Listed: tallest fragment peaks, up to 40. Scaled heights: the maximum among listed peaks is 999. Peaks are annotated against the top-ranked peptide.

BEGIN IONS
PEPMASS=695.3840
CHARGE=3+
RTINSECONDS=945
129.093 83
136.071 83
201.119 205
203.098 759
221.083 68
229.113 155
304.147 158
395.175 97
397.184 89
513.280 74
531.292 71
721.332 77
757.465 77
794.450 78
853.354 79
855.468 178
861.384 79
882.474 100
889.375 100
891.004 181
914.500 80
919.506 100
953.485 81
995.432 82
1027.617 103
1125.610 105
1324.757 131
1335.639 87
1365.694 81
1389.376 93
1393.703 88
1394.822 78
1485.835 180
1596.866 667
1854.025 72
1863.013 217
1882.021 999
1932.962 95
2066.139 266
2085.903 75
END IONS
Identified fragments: 203.098 -> y2 | 304.147 -> y3 | 229.113 -> b2 | 531.292 -> b5 | 757.465 -> b7 | 1027.617 -> b9 | 1324.757 -> b12 | 1596.866 -> b15 | 855.468 -> b16^2 | 891.004 -> b17^2 | 1882.021 -> b18 | 919.506 -> y18-H2O^2 | 513.280 -> b5-H2O | 882.474 -> b17-NH3^2 | 201.119 -> a2 | 1854.025 -> a18
Candidate peptides:
* DISKSLIRNPAESGQLATPS [90%]
PTMs: none; Formula: C88H150N26O32; Monoisotopic mass: 2083.0909 Da; From protein: Proline-rich transmembrane protein 3 (PRRT3, Q5FWE3); Order not shown by the fragments: D1-I2, S3-S5, R8-N9, P10-E12, S13-Q15, P19-S20

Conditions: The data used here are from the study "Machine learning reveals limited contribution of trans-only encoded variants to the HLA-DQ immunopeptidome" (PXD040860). Source species: Homo sapiens. Sample details: run type: fraction series; strain: IHW09061; material: HLA-homozygous B lymphoblastoid cells; medium: RPMI with 15% fetal bovine serum and sodium pyruvate; extract: HLA-DQ-bound peptides (SPVL3 antibody affinity eluate); fraction: RP-HPLC fraction 19. The workflow contained no protease digestion step. Spectrometer: TripleTOF 5600.